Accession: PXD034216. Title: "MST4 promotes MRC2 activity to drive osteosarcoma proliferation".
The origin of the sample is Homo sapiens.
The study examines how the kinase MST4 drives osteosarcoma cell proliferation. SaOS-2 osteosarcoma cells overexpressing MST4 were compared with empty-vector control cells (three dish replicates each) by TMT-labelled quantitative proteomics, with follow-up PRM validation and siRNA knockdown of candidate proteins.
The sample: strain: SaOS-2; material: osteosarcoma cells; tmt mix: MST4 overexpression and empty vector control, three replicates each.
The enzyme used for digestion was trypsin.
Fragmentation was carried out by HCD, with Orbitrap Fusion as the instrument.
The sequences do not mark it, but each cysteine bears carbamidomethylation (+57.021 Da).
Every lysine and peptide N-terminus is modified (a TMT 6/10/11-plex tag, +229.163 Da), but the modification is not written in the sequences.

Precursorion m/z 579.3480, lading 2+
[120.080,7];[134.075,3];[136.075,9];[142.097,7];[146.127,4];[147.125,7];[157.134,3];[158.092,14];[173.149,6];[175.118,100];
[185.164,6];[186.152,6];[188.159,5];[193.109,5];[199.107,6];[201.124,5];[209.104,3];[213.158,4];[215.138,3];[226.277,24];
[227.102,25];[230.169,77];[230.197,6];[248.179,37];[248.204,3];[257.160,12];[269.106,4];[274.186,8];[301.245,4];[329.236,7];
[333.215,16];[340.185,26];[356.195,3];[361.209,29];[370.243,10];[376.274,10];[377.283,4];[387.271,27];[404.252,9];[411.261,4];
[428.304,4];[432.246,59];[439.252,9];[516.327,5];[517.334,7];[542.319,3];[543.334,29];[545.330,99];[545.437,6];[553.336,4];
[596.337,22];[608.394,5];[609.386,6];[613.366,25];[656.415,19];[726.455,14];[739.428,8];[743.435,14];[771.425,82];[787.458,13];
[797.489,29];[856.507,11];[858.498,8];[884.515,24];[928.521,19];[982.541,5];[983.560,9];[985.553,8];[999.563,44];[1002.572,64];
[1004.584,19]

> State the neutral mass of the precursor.
Take the m/z, subtract 1.00728, multiply what remains by 2, and you get 1156.681 Da.

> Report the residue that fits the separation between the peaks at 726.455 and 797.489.
Gap: 71.034 | Match: alanine (A) | Residue mass: 71.037

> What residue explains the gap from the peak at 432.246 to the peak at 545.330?
The gap equals 113.084 and corresponds to leucine or isoleucine (L/I), which has a residue mass of 113.084.

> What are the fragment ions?
175.118 is y1, 545.330 is b3, 771.425 is b5, 230.169 is cleaved tag, 432.246 is b2, 797.489 is y7, 361.209 is b1, 387.271 is y3, 340.185 is internal-LPE, 613.366 is y5, 227.102 is internal-PE, 884.515 is b6, 596.337 is y5-17, 333.215 is a1, 726.455 is y6, 158.092 is y1-17, 743.435 is a5, 257.160 is y2-17, 370.243 is y3-17, 404.252 is a2, 439.252 is internal-PELV, 274.186 is y2, 517.334 is a3, 199.107 is internal-PE-28, 185.164 is internal-LV-28, 213.158 is internal-LV

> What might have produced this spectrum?
#1 MALPELVR | 99%

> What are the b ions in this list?
b1, b2, b3, b5 and b6.

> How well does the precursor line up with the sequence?
That is an error of -2.3 ppm, since the calculated m/z is 579.3493.